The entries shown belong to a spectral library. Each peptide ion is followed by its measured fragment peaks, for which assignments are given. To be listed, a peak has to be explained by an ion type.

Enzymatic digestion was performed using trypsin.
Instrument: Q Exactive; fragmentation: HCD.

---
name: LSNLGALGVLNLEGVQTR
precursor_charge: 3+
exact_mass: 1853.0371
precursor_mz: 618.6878
mz_array: [560.312, 689.354, 916.480, 802.438, 228.133, 404.223, 242.149, 1029.564, 825.480, 808.455, 315.165, 200.138, 726.411, 709.386, 201.123, 503.292, 899.453, 556.306, 276.165, 175.118, 539.280, 671.340, 1052.603, 1012.540, 1185.658, 400.254, 807.469, 652.363, 183.112, 299.170, 341.216, 428.245, 708.402, 285.155, 297.154, 173.128]
intensity_array: [100, 85, 44, 30, 22, 19, 17, 16, 14, 14, 14, 13, 12, 12, 10, 10, 9, 9, 9, 9, 9, 8, 7, 6, 6, 6, 5, 5, 5, 5, 5, 5, 5, 4, 4, 4]
ann: ["y5", "y6", "y8", "y7", "internal NL", "y3", "internal LGA", "y9", "b9", "b9-NH3", "b3", "internal NL-CO", "b8", "b8-NH3", "b2", "y4", "y8-NH3", "b6", "y2", "y1", "b6-NH3", "y6-H2O", "b11", "y9-NH3", "y11", "a4", "b9-H2O", "b7-NH3", "b2-H2O", "internal GALG", "internal LNL", "b4", "b8-H2O", "internal NLG", "b3-H2O", "a2"]
Match confidence: 99%

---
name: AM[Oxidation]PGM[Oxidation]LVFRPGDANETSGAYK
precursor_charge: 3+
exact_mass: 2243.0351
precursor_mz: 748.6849
mz_array: [1013.485, 675.992, 981.484, 219.079, 806.393, 756.853, 862.929, 964.959, 936.449, 727.351, 626.314, 932.963, 155.081, 310.174, 1004.488, 1004.977, 415.198, 683.319, 216.097, 725.002]
intensity_array: [100, 75, 47, 15, 15, 13, 11, 10, 8, 6, 5, 4, 4, 4, 4, 4, 4, 3, 3, 3]
ann: ["y19²⁺", "y19³⁺", "y19-CH4SO²⁺", "b2", "y15²⁺", "y14²⁺", "y16²⁺", "y18²⁺", "y17²⁺", "prec-CH4SO³⁺", "y6", "y18-CH4SO²⁺", "b2-CH4SO", "y2", "y19-H2O²⁺", "y19-NH3²⁺", "internal PGM[Oxidation]L", "y13²⁺", "internal SGA", "y20³⁺"]
Match confidence: 99%